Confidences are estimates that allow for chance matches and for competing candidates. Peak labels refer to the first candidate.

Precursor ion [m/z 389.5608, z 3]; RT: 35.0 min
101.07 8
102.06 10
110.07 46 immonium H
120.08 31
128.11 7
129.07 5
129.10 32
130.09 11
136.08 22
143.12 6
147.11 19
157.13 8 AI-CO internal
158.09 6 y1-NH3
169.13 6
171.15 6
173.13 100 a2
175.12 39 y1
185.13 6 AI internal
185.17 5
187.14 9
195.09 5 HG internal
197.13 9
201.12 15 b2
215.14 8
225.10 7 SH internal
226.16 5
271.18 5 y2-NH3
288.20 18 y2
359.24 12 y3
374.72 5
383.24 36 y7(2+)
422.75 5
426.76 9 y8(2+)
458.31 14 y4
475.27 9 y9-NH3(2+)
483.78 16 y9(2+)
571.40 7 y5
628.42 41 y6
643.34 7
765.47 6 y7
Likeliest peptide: SLNSHGIVAIR
P(correct): 99%
Alternatives: none close
Modified residues: none; Chemical formula: C50H87N17O15; Monoisotopic mass: 1165.6568 Da; Intensity explained: 65%; Bond coverage: 9 of 10; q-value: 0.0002; Residues the ladder does not order: S1-L2

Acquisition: Digested with trypsin. Fragment spectra were generated by HCD and measured on Q Exactive.